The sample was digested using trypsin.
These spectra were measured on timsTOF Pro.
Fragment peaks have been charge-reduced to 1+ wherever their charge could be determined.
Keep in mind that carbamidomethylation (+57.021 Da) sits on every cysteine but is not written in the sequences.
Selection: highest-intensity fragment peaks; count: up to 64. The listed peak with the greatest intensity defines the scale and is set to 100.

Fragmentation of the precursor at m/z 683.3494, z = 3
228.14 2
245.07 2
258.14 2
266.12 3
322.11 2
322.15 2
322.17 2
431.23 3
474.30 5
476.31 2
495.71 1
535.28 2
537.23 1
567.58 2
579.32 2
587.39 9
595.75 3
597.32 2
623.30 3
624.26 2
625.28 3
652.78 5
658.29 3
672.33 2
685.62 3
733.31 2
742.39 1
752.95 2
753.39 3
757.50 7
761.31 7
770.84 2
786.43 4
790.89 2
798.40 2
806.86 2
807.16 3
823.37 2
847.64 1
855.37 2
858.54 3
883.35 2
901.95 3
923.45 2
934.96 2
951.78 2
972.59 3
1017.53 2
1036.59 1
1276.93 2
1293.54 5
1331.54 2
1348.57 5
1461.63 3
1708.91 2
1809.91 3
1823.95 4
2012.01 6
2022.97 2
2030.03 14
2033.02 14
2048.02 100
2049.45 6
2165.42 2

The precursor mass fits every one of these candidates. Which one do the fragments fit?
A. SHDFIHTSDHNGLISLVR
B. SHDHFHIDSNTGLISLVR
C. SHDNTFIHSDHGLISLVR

Option B.

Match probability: 0.99
Annotated peaks: y4 474.30, y5 587.39, y7 757.50, y8 858.54, y9 972.59, y14++ 786.43, y15 1708.91, y16 1823.95, b5 624.26, b6 761.31, b10++ 595.75, b12 1348.57, b13 1461.63, y11-NH3++ 579.32, b3-H2O 322.11, b12-NH3 1331.54, p 2048.02